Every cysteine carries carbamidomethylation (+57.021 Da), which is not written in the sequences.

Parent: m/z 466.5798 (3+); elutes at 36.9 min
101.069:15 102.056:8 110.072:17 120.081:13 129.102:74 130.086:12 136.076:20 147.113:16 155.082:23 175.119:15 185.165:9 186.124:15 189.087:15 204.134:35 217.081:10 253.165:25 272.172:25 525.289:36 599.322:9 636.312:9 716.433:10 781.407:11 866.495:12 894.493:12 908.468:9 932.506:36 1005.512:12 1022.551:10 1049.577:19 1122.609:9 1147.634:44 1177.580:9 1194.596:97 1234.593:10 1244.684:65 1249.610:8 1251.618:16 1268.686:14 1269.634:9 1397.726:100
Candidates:
- RRPDQQLQGDGK [0.99]
Formula: C56H96N22O20
Calculated monoisotopic mass: 1396.7171 Da
Precursor mass error: +0.3 ppm
Intensity explained: 51%
Backbone bonds with an ion: 6 of 11
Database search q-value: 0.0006
Species: Mus musculus
Order not fixed by the main ion series: R1-D4, G9-D10
Peak assignments: 1397.73 -> prec; 1194.60 -> b10; 129.10 -> y1-H2O; 525.29 -> b4; 204.13 -> y2; 147.11 -> y1; 1251.62 -> b11; 186.12 -> y2-H2O; 894.49 -> b7; 130.09 -> y1-NH3; 866.50 -> a7; 781.41 -> b6; 1234.59 -> b11-NH3; 1022.55 -> b8; 1177.58 -> b10-NH3

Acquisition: Sample origin: Mus musculus. Undigested sample; no protease applied. MS instrument: Q Exactive.